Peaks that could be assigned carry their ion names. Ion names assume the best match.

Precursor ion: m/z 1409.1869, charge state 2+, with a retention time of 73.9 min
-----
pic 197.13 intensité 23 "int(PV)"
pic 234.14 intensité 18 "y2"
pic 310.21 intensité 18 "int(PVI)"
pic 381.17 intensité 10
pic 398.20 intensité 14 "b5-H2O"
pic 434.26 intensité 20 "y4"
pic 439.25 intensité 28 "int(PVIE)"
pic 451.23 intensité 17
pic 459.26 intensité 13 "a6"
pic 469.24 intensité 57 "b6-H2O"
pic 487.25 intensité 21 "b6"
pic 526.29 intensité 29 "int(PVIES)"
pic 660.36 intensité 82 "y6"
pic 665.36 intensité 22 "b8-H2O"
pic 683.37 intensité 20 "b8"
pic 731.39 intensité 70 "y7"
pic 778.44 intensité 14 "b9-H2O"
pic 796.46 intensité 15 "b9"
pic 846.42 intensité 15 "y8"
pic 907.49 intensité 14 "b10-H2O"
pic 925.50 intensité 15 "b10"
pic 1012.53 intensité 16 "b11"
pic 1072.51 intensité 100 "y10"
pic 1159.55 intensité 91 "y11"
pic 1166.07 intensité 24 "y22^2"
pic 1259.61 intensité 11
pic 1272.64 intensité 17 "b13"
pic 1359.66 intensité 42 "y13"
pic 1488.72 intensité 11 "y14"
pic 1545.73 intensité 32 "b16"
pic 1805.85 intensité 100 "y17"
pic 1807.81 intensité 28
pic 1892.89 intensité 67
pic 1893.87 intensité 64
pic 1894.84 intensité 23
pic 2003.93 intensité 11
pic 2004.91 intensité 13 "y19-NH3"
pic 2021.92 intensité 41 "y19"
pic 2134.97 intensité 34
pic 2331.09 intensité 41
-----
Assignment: SLGTGAPVIESPYGESISPEDAPESISK
Confidence: near certain
Mods: none; Backbone bonds with an ion: 16 of 27; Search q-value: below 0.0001; Source protein: Cleavage stimulation factor subunit 2 (Cstf2, Q8BIQ5); Precursor neutral mass: 2816.359 Da

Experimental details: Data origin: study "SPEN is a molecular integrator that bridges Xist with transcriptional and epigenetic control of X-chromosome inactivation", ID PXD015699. The sample derives from Mus musculus. Recorded for this sample: material: nuclear extract; extract: GFP-trap immunoprecipitate. The proteins had been digested by trypsin. Fragmentation was carried out by HCD, with Q Exactive HF-X as the instrument.